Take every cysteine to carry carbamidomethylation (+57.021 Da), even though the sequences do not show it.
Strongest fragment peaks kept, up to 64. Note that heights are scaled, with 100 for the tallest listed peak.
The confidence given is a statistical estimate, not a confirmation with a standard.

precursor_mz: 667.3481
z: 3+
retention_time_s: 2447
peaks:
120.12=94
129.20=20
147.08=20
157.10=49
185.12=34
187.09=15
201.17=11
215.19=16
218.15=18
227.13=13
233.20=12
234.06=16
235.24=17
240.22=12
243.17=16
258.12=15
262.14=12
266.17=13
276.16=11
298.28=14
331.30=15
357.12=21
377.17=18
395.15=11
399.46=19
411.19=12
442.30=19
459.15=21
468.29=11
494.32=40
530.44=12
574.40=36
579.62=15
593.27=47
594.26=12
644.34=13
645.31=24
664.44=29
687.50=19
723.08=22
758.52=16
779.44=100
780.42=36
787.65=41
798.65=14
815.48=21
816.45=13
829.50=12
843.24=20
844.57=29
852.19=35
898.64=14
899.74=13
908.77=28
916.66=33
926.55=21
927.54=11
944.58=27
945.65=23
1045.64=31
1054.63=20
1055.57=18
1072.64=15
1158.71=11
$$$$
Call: ALLEENGDIESAIDNLRK (prob. 99%)
Modifications: none | Chemical formula: C84H142N24O32 | Theoretical neutral mass: 1999.0222 Da | Intensity explained: 26% | Backbone bonds with an ion: 12 of 17 | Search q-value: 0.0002 | Observed mass: 1999.022 Da | Stretches of unproven order: A1-L2, N6-D8, N15-R17
Identified fragments: y1+ +K at 147.08; y4+ +NLR at 530.44; y5+ +D at 645.31; y6+ +I at 758.52; y7+ +A at 829.50; y8+ +S at 916.66; y9+ +E at 1045.64; y10+ +I at 1158.71; y13++ +NGD at 723.08; y14++ +E at 787.65; y15++ +E at 852.19; y16++ +L at 908.77; b2+ +AL at 185.12; b3+ +L at 298.28; a2+ at 157.10

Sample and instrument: The analysed material came from Buchnera aphidicola str. APS (Acyrthosiphon pisum). Recorded for this sample: strain: APS (symbiont of Acyrthosiphon pisum); material: Buchnera cells isolated from pea aphids; host: Acyrthosiphon pisum line LSR1, 4th instar. Protease for the digest: trypsin. MS/MS acquired on Orbitrap Fusion. Fragment m/z values are accurate only to about 0.5.